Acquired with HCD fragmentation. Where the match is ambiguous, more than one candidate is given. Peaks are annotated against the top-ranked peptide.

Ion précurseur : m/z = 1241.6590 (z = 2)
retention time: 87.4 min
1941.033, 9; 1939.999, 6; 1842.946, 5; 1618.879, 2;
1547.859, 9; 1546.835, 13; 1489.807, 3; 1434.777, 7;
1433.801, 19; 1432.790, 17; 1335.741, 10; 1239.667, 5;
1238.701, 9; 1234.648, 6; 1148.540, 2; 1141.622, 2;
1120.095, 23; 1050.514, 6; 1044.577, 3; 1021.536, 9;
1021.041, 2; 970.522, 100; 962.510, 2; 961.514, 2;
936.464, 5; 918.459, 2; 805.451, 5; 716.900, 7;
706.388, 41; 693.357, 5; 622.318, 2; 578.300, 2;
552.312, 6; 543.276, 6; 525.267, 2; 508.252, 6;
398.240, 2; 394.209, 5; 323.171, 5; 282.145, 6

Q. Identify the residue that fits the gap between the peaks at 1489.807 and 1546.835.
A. gap=57.028; residue=glycine (G); residue mass=57.021

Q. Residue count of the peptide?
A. The peptide is 28 residues long.

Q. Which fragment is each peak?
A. y22++ = 970.52 | y8 = 706.39 | y25++ = 1120.10 | y16 isotope = 1433.80 | y16 = 1432.79 | y18 = 1546.84 | y15 = 1335.74 | y14 = 1238.70 | y16++ = 716.90 | b6 = 543.28 | y6 = 552.31 | internal PPQAGG = 508.25 | b12 = 1050.51 | internal PPQA = 394.21 | b4-H2O = 323.17 | y9 = 805.45 | b10 = 936.46 | y17 = 1489.81 | y12 = 1044.58 | y4 = 398.24 | y13 = 1141.62 | b6-H2O = 525.27 | b10-H2O = 918.46 | y23++ = 1021.04 | b7-H2O = 622.32

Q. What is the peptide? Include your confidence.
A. SGVPTTPPQAGGPPPPPAAVPGPGPGPK (confidence 99%)

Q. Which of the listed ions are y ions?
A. y4, y6, y8, y9, y12, y13, y14, y15, y16, y17, y18, y22, y23 and y25.

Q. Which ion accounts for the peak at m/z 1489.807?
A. m/z 1489.807 is identified as y17, representing the last 17 residues (GPPPPPAAVPGPGPGPK), charge 1+.

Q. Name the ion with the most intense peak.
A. Assignment for m/z 970.522: y22++, i.e. the last 22 residues (PPQAGGPPPPPAAVPGPGPGPK), charge 2+.